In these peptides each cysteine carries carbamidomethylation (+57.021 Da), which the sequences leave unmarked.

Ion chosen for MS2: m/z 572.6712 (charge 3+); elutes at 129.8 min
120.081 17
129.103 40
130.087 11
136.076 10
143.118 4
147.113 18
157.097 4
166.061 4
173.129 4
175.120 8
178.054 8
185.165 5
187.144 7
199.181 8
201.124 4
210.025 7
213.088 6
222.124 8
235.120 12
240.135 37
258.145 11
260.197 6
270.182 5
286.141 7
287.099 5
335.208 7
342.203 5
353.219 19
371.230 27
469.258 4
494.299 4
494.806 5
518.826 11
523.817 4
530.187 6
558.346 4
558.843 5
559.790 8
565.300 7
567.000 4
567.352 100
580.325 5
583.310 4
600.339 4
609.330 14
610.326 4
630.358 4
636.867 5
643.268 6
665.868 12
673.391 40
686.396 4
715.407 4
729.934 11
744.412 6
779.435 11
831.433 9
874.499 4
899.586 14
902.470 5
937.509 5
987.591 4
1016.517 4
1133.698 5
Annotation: y(1) +K at 147.113, y(2) +L at 260.197, y(7) at 899.586, y(8)^2 +H at 518.826, y(9) +P at 1133.698, y(9)^2 at 567.352, y(11)^2 +PD at 673.391, y(12)^2 +I at 729.934, b(2) +EK at 258.145, b(3) +I at 371.230, b(5) +PD at 583.310, y(1)-H2O at 129.103, y(1)-NH3 at 130.087, y(9)-NH3^2 at 558.843, b(2)-H2O at 240.135, b(3)-H2O at 353.219, b(5)-H2O at 565.300, prec-NH3^3 at 567.000, internal PD at 213.088, internal PH at 235.120
Candidate sequences:
- EKIPDPHALRLWLK | 99%
PTMs: none; Calculated monoisotopic mass: 1714.9883 Da; Share of listed intensity explained: 59%; Bonds covered: 7 of 13; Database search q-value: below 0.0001; Protein: Oxaloacetate tautomerase FAHD1, mitochondrial (Fahd1, Q8R0F8); Residues: 135-148; Protein's organism: Mus musculus

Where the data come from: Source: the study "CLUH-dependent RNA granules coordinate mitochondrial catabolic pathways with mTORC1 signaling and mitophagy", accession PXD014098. Derived from Mus musculus. Sample details: material: primary hepatocytes; genotype: liver-specific Cluh knockout. Cleaved with trypsin. Instrument = Q Exactive; fragmentation = HCD.